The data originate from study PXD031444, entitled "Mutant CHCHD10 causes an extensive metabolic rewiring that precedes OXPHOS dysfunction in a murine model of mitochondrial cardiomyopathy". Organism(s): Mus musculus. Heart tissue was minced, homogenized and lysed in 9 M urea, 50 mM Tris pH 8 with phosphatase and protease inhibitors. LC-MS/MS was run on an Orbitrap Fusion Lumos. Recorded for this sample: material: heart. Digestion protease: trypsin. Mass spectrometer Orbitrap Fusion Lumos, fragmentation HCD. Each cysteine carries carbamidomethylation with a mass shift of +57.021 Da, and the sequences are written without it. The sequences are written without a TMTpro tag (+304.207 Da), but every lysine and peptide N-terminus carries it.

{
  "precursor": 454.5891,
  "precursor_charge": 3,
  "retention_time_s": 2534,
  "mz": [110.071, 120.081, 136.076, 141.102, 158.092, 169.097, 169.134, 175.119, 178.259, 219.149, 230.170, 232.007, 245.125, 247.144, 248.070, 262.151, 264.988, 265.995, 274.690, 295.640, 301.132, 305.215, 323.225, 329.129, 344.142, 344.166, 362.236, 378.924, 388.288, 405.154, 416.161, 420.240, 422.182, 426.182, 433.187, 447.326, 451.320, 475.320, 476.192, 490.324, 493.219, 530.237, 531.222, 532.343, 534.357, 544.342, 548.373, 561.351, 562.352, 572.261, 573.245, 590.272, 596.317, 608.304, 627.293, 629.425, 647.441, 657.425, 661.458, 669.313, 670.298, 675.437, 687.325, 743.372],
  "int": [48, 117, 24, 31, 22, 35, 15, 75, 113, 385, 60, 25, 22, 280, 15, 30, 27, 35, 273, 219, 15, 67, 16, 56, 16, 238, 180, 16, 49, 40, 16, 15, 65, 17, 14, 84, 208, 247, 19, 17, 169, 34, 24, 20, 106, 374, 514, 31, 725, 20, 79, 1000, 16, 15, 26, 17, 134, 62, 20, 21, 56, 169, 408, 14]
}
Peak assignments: [(175.119, "y1+ +R"), (262.151, "y2+ +S"), (422.182, "y3+ +C"), (493.219, "y4+ +A"), (590.272, "y5+ +P"), (295.640, "y5++"), (687.325, "y6+ +P"), (344.166, "y6++"), (362.236, "b1+ +G"), (475.320, "b2+ +L"), (562.352, "b3+ +S"), (675.437, "b4+ +L"), (158.092, "y1-NH3+"), (245.125, "y2-NH3+"), (405.154, "y3-NH3+"), (476.192, "y4-NH3+"), (572.261, "y5-H2O+"), (573.245, "y5-NH3+"), (669.313, "y6-H2O+"), (670.298, "y6-NH3+"), (544.342, "b3-H2O+"), (657.425, "b4-H2O+"), (447.326, "a2+"), (534.357, "a3+"), (647.441, "a4+"), (141.102, "int PA-CO"), (169.097, "int PA"), (248.070, "int CS"), (329.129, "int PAC"), (416.161, "int PACS"), (426.182, "int PPAC"), (305.215, "intact tag")]
Likeliest peptide: GLSLPPACSR
Confidence: 0.99
Modified residues: only the fixed ones; Elemental formula: C52[13C]7H101N15[15N]2O17S; Calculated monoisotopic mass: 1360.7458 Da; Mass error: -0.2 ppm; Bond coverage: 9 of 9; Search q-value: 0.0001; Source protein: Creatine kinase S-type, mitochondrial (Ckmt2, Q6P8J7); Order not shown by the fragments: none